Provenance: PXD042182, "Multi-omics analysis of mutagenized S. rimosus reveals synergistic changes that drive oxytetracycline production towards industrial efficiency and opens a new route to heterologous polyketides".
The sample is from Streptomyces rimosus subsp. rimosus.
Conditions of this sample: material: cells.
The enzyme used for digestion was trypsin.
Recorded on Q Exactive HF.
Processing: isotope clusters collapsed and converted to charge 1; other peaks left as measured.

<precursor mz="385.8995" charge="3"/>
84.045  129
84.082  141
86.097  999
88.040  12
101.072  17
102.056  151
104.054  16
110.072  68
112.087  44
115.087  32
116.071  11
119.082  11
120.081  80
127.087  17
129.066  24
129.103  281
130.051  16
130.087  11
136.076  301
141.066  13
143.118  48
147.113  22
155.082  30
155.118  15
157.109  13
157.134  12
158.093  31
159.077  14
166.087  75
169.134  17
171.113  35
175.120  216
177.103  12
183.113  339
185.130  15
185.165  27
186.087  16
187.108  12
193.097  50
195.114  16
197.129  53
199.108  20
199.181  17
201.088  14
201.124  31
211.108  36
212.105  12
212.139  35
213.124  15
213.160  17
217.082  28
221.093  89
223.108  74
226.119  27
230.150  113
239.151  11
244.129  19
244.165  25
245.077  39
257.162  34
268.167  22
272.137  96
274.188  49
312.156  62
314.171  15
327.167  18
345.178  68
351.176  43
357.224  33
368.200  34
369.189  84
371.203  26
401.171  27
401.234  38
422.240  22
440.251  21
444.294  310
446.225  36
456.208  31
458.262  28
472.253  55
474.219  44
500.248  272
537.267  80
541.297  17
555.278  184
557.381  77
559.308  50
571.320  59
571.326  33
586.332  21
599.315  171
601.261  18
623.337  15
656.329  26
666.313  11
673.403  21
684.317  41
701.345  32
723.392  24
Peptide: VRDEVLGIVR (99%)
Precursor mass error: -0.4 ppm; Matched intensity: 42%; Backbone bonds with an ion: 6 of 9; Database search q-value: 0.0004; Protein: Phosphomannomutase/phosphoglucomutase (algC, A0ABY3Z534); Organism: Streptomyces rimosus; Neutral mass: 1154.677 Da; Residues whose order the peaks leave open: V1-D3, G7-I8
Identified fragments:
Imm-E-H2O 84.045
Imm-L/I 86.097
Imm-D 88.040
Imm-E 102.056
Imm-R-NH3 112.087
y1-H2O 157.109
y1-NH3 158.093
y1 175.120
b3-H2O++ 177.103
b2-NH3 239.151
y2-NH3 257.162
y2 274.188
b3 371.203
y4 444.294
a4 472.253
b4 500.248
y5 557.381
a5 571.320
b5 599.315